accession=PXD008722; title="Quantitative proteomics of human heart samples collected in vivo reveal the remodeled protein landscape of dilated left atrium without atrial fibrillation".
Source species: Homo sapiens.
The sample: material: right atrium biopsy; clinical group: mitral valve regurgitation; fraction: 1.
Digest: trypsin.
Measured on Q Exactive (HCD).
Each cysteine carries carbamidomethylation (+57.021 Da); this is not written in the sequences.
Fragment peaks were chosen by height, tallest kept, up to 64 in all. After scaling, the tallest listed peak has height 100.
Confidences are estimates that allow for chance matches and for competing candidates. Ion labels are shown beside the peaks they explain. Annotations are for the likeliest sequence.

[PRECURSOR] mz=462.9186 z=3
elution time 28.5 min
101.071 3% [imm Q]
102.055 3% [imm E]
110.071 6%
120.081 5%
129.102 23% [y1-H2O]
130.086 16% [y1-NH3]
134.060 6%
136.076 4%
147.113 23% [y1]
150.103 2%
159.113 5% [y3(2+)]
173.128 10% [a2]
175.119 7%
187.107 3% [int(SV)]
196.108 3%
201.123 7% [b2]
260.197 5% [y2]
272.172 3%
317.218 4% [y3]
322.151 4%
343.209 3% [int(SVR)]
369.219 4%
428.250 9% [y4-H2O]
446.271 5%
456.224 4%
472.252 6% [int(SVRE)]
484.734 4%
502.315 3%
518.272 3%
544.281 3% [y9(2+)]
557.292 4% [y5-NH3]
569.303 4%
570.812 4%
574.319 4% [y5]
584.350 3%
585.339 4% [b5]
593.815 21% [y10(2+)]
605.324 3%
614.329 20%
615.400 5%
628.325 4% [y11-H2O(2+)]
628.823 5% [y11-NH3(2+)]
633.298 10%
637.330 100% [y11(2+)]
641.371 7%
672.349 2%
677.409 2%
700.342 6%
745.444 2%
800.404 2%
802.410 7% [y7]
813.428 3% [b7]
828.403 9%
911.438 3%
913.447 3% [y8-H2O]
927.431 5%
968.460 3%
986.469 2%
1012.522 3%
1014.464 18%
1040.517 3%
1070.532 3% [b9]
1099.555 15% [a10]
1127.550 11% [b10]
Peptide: ISVREPMQT[Formyl]GIK
How sure: high
PTMs: formylation on T9 | Theoretical neutral mass: 1385.7337 Da | Share of listed intensity explained: 63% | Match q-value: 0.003 | Protein: ATP synthase F(1) complex subunit alpha, mitochondrial (ATP5F1A, P25705) | Residues: 183-194 | Protein's organism: Homo sapiens | Precursor neutral mass: 1385.734 Da